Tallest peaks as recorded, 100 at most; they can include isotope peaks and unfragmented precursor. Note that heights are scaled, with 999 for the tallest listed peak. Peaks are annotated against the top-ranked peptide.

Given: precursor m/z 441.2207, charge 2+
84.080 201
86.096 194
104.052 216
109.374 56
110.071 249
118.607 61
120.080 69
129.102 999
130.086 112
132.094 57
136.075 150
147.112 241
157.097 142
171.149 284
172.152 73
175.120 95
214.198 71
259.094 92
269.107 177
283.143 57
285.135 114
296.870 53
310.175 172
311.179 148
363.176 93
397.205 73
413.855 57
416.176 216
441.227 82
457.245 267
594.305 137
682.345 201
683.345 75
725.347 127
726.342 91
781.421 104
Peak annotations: 147.112 (y1 +K); 310.175 (y2 +Y); 457.245 (y3 +F); 594.305 (y4 +H); 725.347 (y5 +M); 363.176 (y5++); 157.097 (b2 +GV); 130.086 (y1-NH3); 129.102 (a2); 269.107 (int. MH); 285.135 (int. HF); 416.176 (int. MHF); 84.080 (K-NH3 immonium); 104.052 (M immonium); 110.071 (H immonium); 120.080 (F immonium); 136.075 (Y immonium)
Call: GVMHFYK - confident
Monoisotopic mass: 880.4265 Da | Error: +0.3 ppm | Observed mass: 880.427 Da | Order not fixed by the main ion series: G1-V2

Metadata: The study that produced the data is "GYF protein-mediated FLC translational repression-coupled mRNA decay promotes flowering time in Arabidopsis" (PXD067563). The biological material was derived from Arabidopsis thaliana. Digestion was done with trypsin. The instrument was Orbitrap Eclipse, and the fragmentation method was HCD.